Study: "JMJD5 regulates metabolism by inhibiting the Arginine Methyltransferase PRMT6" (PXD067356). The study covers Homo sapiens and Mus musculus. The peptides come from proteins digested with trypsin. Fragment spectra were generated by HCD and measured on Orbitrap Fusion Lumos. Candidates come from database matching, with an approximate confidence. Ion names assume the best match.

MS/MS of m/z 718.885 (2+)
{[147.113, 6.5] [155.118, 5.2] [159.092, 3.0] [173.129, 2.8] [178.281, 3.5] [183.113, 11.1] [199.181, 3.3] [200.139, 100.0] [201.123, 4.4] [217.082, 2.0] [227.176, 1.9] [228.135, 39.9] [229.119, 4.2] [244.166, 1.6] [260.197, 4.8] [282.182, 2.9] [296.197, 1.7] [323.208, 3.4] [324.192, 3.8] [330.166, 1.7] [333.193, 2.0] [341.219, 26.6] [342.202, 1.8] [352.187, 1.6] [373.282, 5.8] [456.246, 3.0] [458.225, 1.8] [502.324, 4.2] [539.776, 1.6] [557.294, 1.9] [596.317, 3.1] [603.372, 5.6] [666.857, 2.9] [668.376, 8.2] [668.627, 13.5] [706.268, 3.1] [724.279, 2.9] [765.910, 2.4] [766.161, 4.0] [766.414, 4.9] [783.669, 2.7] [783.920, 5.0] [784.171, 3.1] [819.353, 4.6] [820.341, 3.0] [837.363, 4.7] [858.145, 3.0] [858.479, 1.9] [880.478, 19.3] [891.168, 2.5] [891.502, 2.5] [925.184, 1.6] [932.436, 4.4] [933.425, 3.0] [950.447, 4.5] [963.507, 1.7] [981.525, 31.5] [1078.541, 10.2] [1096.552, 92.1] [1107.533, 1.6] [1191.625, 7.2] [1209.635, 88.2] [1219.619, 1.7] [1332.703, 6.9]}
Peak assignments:
y1	147.113
y2	260.197
y3	373.282
y4	502.324
y5	603.372
y7	880.478
y8	981.525
y9	1096.552
y10	1209.635
b2	228.135
b3	341.219
b4	456.246
b5	557.294
y8-H2O	963.507
y9-H2O	1078.541
y9-H2O++	539.776
y10-H2O	1191.625
y10-H2O++	596.317
b3-H2O	323.208
b3-NH3	324.192
a2	200.139
int(LL-CO)	199.181
int(LD-CO)	201.123
int(DT)	217.082
int(LL)	227.176
int(LD)	229.119
int(LDT)	330.166
int(LLD)	342.202
int(NTEL)	458.225
Peptide call: NLLDTYNTELLK
Conf.: almost certain
Other possibilities: -
Modifications: none; Formula: C64H105N15O22; Calculated mass: 1435.7559 Da; From protein: Histone-lysine N-methyltransferase 2A (KMT2A, Q03164); Position in protein: 2819-2830; Taxon: Homo sapiens; Measured neutral mass: 1435.755 Da; Residues the ladder does not order: N1-L2, Y6-N7